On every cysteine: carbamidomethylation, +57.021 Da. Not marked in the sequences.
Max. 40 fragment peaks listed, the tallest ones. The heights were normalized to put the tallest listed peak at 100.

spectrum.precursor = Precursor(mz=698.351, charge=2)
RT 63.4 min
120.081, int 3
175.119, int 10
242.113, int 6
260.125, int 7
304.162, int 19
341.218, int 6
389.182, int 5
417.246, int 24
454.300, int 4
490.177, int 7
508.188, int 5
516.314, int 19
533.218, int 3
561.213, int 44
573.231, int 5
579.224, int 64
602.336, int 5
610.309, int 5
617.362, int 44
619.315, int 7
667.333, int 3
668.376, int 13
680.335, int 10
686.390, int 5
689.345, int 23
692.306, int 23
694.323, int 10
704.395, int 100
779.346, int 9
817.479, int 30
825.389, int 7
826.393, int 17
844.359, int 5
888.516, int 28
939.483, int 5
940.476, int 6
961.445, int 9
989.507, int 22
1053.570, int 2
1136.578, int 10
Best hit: (+42.01)-GTFCALSTVLER, very strong
Calculated mass: 1394.6864 Da
From protein: Receptor-type tyrosine-protein phosphatase alpha (PTPRA, P18433)
Observed mass: 1394.687 Da
Residues whose order the peaks leave open: G1-C4
Peak annotations:
120.081, int 3 imm(F)
175.119, int 10 y1
242.113, int 6 unassigned
260.125, int 7 unassigned
304.162, int 19 y2
341.218, int 6 unassigned
389.182, int 5 unassigned
417.246, int 24 y3
454.300, int 4 unassigned
490.177, int 7 b4-H2O
508.188, int 5 b4
516.314, int 19 y4
533.218, int 3 unassigned
561.213, int 44 b5-H2O
573.231, int 5 unassigned
579.224, int 64 b5
602.336, int 5 unassigned
610.309, int 5 unassigned
617.362, int 44 y5
619.315, int 7 unassigned
667.333, int 3 unassigned
668.376, int 13 unassigned
680.335, int 10 unassigned
686.390, int 5 y6-H2O
689.345, int 23 prec-H2O(2+)
692.306, int 23 b6
694.323, int 10 unassigned
704.395, int 100 y6
779.346, int 9 b7
817.479, int 30 y7
825.389, int 7 unassigned
826.393, int 17 unassigned
844.359, int 5 unassigned
888.516, int 28 y8
939.483, int 5 unassigned
940.476, int 6 unassigned
961.445, int 9 b9-H2O
989.507, int 22 unassigned
1053.570, int 2 unassigned
1136.578, int 10 unassigned

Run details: Taxon: Homo sapiens. Peptides were fragmented with HCD.